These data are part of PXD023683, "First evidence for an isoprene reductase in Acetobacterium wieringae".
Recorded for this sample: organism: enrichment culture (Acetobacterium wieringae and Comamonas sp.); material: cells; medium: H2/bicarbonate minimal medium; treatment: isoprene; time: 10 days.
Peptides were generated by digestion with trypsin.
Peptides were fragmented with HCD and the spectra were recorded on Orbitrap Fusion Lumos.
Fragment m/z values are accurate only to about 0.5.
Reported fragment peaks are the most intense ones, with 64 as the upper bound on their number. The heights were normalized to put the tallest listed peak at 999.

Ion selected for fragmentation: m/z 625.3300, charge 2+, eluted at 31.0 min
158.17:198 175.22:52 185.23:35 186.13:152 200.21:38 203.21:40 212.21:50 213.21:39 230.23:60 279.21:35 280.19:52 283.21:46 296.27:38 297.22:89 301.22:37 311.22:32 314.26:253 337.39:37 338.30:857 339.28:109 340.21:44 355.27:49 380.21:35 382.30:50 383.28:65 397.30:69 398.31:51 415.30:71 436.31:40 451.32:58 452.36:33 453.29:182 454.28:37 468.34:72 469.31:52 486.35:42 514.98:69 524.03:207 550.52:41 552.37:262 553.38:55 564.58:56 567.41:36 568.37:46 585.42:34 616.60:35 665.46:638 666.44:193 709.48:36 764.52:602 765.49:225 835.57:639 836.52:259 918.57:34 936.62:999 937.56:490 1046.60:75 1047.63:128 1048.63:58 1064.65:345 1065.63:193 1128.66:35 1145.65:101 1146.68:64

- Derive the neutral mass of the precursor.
  The m/z less the proton mass (1.00728), all multiplied by 2, is 1248.645 Da.

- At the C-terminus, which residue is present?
  R (arginine).

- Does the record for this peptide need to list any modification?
  No.

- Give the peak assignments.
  [(158.17, "a2 or y1-NH3"), (175.22, "y1"), (186.13, "b2"), (296.27, "b3-H2O"), (297.22, "b3-NH3"), (314.26, "b3"), (338.30, "y2"), (397.30, "b4-H2O"), (415.30, "b4"), (436.31, "y3-NH3"), (453.29, "y3"), (454.28, "y3 13C"), (468.34, "b5-H2O"), (486.35, "b5"), (524.03, "y9-H2O++"), (552.37, "y4"), (553.38, "y4 13C"), (567.41, "b6-H2O"), (585.42, "b6"), (616.60, "precursor-H2O++"), (665.46, "y5"), (666.44, "y5 13C"), (764.52, "y6"), (765.49, "y6 13C"), (835.57, "y7"), (836.52, "y7 13C"), (918.57, "y8-H2O"), (936.62, "y8"), (937.56, "y8 13C"), (1046.60, "y9-H2O"), (1047.63, "y9-NH3 or a10"), (1064.65, "y9"), (1065.63, "y9 13C")]

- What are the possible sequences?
  * NAQTAVLVDYR [confident, 99%]

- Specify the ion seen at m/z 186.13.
  Assignment for m/z 186.13: b2, i.e. the first 2 residues (NA), charge 1+.

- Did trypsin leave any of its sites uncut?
  There are none.

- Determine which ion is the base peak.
  m/z 936.62 is y8: the last 8 residues (TAVLVDYR), charge 1+.